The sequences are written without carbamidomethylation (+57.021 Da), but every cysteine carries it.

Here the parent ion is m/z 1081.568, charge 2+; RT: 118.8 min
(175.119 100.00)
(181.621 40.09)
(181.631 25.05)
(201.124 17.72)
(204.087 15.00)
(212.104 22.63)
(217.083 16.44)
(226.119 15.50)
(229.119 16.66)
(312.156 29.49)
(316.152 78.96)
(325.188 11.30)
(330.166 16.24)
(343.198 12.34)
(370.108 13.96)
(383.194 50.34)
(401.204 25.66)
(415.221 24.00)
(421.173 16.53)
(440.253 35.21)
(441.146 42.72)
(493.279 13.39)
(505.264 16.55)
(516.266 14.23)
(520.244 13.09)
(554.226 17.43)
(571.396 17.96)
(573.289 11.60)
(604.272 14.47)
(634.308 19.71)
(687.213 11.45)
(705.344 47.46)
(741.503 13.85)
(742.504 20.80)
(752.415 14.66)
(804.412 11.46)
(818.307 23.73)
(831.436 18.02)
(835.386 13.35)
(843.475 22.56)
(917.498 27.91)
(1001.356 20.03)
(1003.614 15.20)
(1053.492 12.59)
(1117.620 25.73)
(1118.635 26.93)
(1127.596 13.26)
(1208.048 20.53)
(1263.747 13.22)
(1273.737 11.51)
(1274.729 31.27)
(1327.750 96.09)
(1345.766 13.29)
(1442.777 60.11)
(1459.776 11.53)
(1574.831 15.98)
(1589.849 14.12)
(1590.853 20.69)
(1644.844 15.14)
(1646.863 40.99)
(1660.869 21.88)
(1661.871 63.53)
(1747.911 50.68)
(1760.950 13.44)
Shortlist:
  TDVVTGFDPLSLLVAETEQK, 99%
Chemical formula: C96H156N22O34 | Theoretical neutral mass: 2161.1154 Da | Matched intensity: 39% | Observed mass: 2161.121 Da | Order not fixed by the main ion series: T1-D2, P9-L10, S11-L12, T17-K20
Labelled peaks:
| m/z | ion |
|---|---|
| 505.264 | y4 |
| 634.308 | y5 |
| 705.344 | y6 |
| 804.412 | y7 |
| 917.498 | y8 |
| 1117.620 | y10 |
| 1327.750 | y12 |
| 1442.777 | y13 |
| 1589.849 | y14 |
| 1646.863 | y15 |
| 1747.911 | y16 |
| 217.083 | b2 |
| 316.152 | b3 |
| 415.221 | b4 |
| 516.266 | b5 |
| 573.289 | b6 |
| 835.386 | b8 |
| 401.204 | internal-VAET |
| 421.173 | internal-TGFD |
| 1590.853 | y14 M+1 |

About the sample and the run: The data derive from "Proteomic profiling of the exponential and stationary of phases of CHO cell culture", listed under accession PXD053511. The specimen is from Cricetulus griseus. A non-antibody-producing CHO-K1GS cell line was grown in shake flasks to compare the proteome of exponential and stationary growth phases. Cells were harvested at 96 h (exponential, n = 4 flasks) and at 168 h (stationary, n = 4 flasks) after seeding. Sample conditions: strain: CHO-K1GS (non-antibody producing); material: cell pellet; medium: CD FortiCHO with 4 mM L-glutamine; treatment: cycloheximide before harvest; dose: 100 µg/ml for 5 min; time: 96 h (exponential phase). Cleaved with trypsin. MS instrument: Orbitrap Eclipse | fragmentation: HCD.